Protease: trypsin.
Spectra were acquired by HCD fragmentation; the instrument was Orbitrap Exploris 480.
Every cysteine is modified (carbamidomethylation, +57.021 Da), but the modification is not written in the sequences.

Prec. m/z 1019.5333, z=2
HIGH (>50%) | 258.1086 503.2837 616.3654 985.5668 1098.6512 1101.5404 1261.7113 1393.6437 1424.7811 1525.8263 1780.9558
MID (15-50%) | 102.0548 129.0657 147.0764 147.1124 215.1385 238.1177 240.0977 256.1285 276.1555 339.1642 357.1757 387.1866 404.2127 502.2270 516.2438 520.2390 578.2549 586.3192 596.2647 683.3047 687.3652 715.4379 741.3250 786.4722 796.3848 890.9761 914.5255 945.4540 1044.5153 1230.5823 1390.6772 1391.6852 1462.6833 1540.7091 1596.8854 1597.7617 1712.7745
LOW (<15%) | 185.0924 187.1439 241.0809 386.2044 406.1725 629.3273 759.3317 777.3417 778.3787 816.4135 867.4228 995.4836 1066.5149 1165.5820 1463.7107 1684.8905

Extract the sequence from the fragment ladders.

Since the precursor at m/z 1019.5333 has charge 2+, its neutral mass is 2037.052 Da.

y series from the C-terminal end, starting value H2O + H+ (19.018):
y1 147.1124: +128.0946 = K
y2 276.1555: +129.0431 = E
y3 404.2127: +128.0572 = Q
y4 503.2837: +99.0710 = V
y5 616.3654: +113.0817 = L/I
y6 715.4379: +99.0725 = V
y7 786.4722: +71.0343 = A
y8 914.5255: +128.0533 = Q
y9 985.5668: +71.0413 = A
y10 1098.6512: +113.0844 = L/I
y11 1261.7113: +163.0601 = Y
y12 1424.7811: +163.0698 = Y
y13 1525.8263: +101.0452 = T
y? 1780.9558: +255.1295 = unidentified residues
Spacing between the final y ion and MH+: 257.10 = a gap (could be A + W, or E + Q, in either order)

b ladder (N-terminus first), start = proton (1.007):
b2 258.1086: +257.1013 = a gap (could be A + W, or C(+57.02) + P, or E + Q, in either order)
b? 777.3417: +519.2331 = unidentified residues

These steps get as far as [257.1013 Da][255.1295 Da]TYYLAQAVLVQEK, leaving the gaps open. Mass does not tell L from I, so L stands for either.

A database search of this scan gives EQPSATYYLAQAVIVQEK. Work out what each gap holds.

Gap 257.1013 -> EQ (257.101)
Gap 255.1295 -> PSA (255.122)
Total: 2037.042 Da calculated, 2037.052 Da from the precursor.

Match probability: 99%
Assigned peaks: a1 102.0548; y1 147.1124; int. PS 185.0924; int. PSA-H2O 238.1177; b2-H2O 240.0977; b2-NH3 241.0809; int. PSA 256.1285; b2 258.1086; y2 276.1555; int. VQE-H2O 339.1642; int. VQE 357.1757; y3-H2O 386.2044; y3-NH3 387.1866; y3 404.2127; y4 503.2837; int. PSATY 520.2390; b6-H2O 596.2647; y5 616.3654; int. PSATYY 683.3047; y6 715.4379; b7-H2O 759.3317; b7 777.3417; y7 786.4722; y16(2+) 890.9761; y8 914.5255; y9 985.5668; y10 1098.6512; y11 1261.7113; y12 1424.7811; y13 1525.8263; y16 1780.9558
Probably mixed in: ITLDGFYEGVEETPDNIK/2 at m/z 1020.49, with b2 215.1385; y5 586.3192; y6 687.3652; y7 816.4135; y8 945.4540; y9 1044.5153; y10 1101.5404; y11 1230.5823; y12 1393.6437; y13 1540.7091; y15 1712.7745